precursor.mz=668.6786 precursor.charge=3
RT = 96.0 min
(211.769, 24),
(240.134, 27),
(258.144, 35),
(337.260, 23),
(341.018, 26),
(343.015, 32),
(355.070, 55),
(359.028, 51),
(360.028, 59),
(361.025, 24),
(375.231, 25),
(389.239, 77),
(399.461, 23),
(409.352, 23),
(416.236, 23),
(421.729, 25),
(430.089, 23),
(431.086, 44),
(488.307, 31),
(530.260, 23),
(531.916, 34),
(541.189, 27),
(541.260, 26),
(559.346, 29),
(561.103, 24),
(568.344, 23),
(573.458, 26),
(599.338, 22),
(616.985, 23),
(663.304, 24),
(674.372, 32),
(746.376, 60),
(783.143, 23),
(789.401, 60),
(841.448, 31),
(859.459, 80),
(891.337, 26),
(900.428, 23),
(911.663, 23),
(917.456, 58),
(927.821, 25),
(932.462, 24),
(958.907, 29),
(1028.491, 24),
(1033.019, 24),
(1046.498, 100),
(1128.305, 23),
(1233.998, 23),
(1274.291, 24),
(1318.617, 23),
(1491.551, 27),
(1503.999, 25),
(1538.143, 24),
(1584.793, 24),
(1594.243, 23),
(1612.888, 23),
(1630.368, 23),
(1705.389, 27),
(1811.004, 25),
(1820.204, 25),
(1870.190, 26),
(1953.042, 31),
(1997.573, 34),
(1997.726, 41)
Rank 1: EKLIDM(ox)IVEQDDAVLEK - 99%
Mods: oxidation on M6 | Calculated monoisotopic mass: 2003.0133 Da | Matched intensity: 34% | Cleavages seen: 11 of 16
Ions assigned: 1046.50 is y9, 859.46 is b7, 389.24 is y3, 789.40 is y7, 746.38 is b6, 917.46 is y8, 258.14 is b2, 674.37 is y6, 488.31 is y4, 841.45 is b7-H2O, 559.35 is y5, 240.13 is b2-H2O, 1028.49 is y9-H2O, 900.43 is y8-NH3, 599.34 is b5

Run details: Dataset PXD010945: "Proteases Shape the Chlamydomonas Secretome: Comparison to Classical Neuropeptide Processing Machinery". The biological material was derived from Chlamydomonas reinhardtii. Sample conditions: material: soluble secretome of mating gametes; extract: SDS-PAGE gel slice, tryptic digest. Proteolytic enzyme: trypsin. What were the spectra measured on? Orbitrap Fusion.